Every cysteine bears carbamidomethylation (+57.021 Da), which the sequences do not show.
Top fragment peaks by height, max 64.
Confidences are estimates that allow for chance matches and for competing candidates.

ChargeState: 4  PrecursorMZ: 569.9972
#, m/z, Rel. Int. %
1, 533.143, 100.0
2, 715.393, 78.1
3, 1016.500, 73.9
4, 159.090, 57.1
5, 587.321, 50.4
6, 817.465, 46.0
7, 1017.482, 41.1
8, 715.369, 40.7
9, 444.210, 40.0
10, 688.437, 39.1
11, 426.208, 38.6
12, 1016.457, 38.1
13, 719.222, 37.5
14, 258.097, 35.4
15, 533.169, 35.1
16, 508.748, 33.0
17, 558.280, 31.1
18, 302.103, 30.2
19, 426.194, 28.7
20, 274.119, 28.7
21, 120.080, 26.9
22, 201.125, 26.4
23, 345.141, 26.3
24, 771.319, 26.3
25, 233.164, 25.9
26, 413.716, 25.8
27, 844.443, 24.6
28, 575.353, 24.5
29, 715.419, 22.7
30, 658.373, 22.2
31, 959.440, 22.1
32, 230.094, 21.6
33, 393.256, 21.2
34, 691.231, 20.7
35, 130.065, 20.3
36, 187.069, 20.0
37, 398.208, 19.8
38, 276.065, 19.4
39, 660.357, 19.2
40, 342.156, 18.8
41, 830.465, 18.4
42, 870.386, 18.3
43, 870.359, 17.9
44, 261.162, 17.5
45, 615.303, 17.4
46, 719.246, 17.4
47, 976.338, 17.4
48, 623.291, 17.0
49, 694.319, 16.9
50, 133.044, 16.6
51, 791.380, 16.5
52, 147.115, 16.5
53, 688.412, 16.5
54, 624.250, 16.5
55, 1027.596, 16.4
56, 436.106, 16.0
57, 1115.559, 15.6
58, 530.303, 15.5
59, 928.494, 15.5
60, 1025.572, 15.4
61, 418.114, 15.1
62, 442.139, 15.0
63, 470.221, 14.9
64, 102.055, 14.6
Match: VGTGEPCCDWVGDEGAGHFVK
How sure: 99%
Mass error: -1.3 ppm | Cleavages seen: 12 of 20 | Protein's organism: Homo sapiens | Precursor neutral mass: 2275.960 Da | Stretches of unproven order: V1-E5, P6-D9, F19-V20
Fragment assignments:
mz,ion
102.055,Imm-E
120.080,Imm-F
133.044,Imm-C(cam)
147.115,y1
159.090,Imm-W
342.156,int. GHF
345.141,int. GTGE
393.256,y3
413.716,y8-18^2+
426.194,b5-18
444.210,b5
508.748,y10^2+
530.303,y4
558.280,y11^2+
587.321,y5
658.373,y6
715.393,y7
844.443,y8
959.440,y9
976.338,b9
1016.500,y10
1115.559,y11

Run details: Organism of origin: Homo sapiens. Sample details: material: induced pluripotent stem cells; strain: 32R1-P32. Protein cleavage by trypsin. MS instrument: TripleTOF 5600.